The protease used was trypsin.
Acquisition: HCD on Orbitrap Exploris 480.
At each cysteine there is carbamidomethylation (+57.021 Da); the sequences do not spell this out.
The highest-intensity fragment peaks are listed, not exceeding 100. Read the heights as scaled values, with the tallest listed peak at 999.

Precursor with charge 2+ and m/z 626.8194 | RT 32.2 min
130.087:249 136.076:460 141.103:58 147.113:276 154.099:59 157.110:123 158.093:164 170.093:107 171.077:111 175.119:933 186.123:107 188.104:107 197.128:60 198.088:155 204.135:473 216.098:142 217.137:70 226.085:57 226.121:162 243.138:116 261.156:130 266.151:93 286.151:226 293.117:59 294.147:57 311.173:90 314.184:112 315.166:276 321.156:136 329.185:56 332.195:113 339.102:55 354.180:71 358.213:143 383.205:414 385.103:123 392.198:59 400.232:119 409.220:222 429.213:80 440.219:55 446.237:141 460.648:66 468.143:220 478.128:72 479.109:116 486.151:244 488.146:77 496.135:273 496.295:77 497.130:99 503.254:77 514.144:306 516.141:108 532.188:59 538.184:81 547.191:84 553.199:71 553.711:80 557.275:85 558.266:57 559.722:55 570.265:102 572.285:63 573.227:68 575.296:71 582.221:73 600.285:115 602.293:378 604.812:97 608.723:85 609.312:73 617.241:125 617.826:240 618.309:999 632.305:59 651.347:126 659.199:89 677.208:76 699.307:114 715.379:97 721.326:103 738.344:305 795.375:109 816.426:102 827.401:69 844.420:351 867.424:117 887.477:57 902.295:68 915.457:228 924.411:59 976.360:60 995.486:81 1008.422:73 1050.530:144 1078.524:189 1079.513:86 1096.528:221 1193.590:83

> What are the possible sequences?
#1 RTQSEIEAYR	99%

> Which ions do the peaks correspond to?
precursor-NH3++: 618.309
y1: 175.119
imm Y: 136.076
b5: 602.293
b7: 844.420
b8: 915.457
y3: 409.220
y9: 1096.528
b9: 1078.524
y1-NH3: 158.093
a9: 1050.530
y2-NH3: 321.156
y5: 651.347
y1-H2O: 157.110
y7: 867.424
a7: 816.426
b6: 715.379
y9-NH3: 1079.513
y8: 995.486
b7-NH3: 827.401
y3-NH3: 392.198

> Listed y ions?
y1, y3, y5, y7, y8 and y9.